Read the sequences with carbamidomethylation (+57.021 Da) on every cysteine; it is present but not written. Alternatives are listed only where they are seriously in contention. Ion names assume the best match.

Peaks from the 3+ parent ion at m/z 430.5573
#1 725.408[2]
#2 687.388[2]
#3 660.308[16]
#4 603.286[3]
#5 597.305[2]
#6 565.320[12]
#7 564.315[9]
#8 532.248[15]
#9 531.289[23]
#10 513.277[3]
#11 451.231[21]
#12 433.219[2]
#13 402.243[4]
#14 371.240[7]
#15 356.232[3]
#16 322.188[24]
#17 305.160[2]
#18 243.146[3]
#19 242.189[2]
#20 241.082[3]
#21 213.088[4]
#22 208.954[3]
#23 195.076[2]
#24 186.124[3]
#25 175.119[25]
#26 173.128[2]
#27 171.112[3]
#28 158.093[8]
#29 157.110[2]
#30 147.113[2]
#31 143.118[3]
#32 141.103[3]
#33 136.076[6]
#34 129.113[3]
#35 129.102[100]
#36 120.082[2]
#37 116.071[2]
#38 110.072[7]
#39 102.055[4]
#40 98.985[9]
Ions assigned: imm. E 102.055 | a1 129.113 | imm. Y 136.076 | y1-H2O 157.110 | y1-NH3 158.093 | y1 175.119 | y3 402.243 | y4-H2O 513.277 | y4 531.289 | b4 532.248 | b5 603.286 | b6 660.308 | y6 687.388
Peptide matches:
- RYPDAGVENLR (near certain)
Precursor error: -1.8 ppm
Matched intensity: 32%
Bonds covered: 6 of 10
Stretches of unproven order: R1-D4, N9-L10

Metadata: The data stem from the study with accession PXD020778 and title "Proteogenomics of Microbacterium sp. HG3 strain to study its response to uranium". The sample was prepared from Microbacterium sp. Protein cleavage by trypsin. MS used: Q Exactive HF.